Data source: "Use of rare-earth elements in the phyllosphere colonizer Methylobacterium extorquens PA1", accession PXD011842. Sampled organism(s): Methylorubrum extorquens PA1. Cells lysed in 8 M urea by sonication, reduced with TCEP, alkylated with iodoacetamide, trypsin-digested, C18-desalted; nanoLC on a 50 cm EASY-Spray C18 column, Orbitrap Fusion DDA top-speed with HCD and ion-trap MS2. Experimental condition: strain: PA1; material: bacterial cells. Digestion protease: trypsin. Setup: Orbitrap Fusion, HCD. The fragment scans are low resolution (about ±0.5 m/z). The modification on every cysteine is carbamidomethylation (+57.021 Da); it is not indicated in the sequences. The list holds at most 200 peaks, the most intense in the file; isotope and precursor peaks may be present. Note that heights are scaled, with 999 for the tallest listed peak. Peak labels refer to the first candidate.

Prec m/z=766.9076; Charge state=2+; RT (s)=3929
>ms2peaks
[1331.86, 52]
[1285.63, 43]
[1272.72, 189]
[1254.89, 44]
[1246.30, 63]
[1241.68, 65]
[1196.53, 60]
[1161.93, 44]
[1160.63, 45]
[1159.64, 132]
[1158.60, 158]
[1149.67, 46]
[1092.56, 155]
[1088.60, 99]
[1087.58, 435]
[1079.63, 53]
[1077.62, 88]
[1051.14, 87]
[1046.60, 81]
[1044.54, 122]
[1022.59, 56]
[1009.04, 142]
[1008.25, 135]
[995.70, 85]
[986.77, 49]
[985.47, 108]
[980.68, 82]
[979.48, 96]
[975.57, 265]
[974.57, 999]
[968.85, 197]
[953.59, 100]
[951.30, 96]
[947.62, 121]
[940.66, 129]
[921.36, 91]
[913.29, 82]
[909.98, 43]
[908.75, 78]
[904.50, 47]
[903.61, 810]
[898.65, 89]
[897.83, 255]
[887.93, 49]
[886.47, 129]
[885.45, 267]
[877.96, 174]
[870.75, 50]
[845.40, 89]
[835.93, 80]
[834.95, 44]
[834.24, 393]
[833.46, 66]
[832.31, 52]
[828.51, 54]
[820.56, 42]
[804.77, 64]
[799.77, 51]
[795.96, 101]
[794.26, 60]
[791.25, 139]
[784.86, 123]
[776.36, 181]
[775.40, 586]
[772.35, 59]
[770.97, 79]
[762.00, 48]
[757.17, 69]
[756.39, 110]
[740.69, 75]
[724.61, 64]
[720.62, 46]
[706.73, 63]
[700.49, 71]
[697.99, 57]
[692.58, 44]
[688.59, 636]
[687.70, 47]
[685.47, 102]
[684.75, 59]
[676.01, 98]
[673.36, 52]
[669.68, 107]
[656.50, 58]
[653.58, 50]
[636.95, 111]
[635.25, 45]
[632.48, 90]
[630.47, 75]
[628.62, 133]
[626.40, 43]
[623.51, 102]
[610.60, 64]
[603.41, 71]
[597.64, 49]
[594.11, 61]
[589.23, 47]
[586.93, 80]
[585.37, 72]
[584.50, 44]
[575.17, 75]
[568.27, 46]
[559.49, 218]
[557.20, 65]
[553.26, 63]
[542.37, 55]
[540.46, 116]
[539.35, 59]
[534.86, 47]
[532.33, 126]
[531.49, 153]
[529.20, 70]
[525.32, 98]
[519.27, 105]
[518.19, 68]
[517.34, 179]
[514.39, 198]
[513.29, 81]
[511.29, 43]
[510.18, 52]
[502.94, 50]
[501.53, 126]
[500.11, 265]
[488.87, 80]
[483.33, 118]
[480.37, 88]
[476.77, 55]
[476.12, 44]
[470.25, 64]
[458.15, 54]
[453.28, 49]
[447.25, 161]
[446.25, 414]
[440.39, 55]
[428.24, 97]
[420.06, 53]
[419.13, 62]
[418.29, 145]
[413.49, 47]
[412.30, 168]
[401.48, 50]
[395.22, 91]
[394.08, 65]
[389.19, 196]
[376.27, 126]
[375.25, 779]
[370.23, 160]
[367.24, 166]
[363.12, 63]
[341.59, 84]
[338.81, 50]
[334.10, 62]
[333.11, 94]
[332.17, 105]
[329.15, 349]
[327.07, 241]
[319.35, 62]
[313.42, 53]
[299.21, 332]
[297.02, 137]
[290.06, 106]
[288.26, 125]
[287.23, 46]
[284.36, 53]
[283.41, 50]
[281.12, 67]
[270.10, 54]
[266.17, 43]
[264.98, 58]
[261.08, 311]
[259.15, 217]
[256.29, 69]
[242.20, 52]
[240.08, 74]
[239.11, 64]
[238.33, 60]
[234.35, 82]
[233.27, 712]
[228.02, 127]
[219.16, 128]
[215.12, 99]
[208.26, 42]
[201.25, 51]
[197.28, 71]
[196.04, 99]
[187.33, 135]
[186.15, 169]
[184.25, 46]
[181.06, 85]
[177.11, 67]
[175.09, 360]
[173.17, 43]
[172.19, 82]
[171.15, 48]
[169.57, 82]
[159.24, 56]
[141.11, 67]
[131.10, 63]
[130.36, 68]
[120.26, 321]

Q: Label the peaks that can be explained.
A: y1 at 175.09, a2 at 233.27, b2 at 261.08, y2 at 290.06, b3 at 375.25, b3 13C at 376.27, y3 at 389.19, a4 at 418.29, b4-H2O at 428.24, b4 at 446.25, b4 13C at 447.25, b5-NH3 at 542.37, b5 at 559.49, b6 at 630.47, y12²⁺ at 636.95, y6 at 688.59, y7 at 775.40, y7 13C at 776.36, b8-NH3 at 828.51, b8 at 845.40, b9-NH3 or y8-H2O at 885.45, y8 at 903.61, y8 13C at 904.50, y9 at 974.57, y9 13C at 975.57, y10 at 1087.58, y10 13C at 1088.60, y11 at 1158.60, y11 13C at 1159.64, y12 at 1272.72

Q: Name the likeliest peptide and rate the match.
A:
  FINALAQSGIEVDR, very high, 99%

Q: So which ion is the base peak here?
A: The peak at m/z 974.57 comes from y9, that is, the last 9 residues (AQSGIEVDR), charge 1+.

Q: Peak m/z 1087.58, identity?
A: m/z 1087.58 is due to y10, that is, the last 10 residues (LAQSGIEVDR), charge 1+.

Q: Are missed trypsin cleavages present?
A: It has none.